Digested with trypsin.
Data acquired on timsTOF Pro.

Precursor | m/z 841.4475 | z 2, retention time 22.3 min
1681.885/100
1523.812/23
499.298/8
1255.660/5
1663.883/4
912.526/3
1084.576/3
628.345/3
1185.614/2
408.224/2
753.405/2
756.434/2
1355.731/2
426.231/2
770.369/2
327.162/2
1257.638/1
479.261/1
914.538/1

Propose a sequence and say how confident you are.
1. SAPAVATGDGVKEPLNR 99%

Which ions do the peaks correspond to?
327.162 (b4) | 408.224 (b5-H2O) | 426.231 (b5) | 479.261 (b6-H2O) | 499.298 (y4) | 628.345 (y5) | 753.405 (y15-H2O++) | 756.434 (y6) | 770.369 (b9) | 912.526 (y8) | 1084.576 (y10) | 1185.614 (y11) | 1355.731 (y13) | 1523.812 (y15) | 1681.885 (p)

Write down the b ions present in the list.
b4, b5 and b9.

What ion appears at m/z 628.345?
The peak at m/z 628.345 is assigned to y5, which represents the last 5 residues (EPLNR), charge 1+.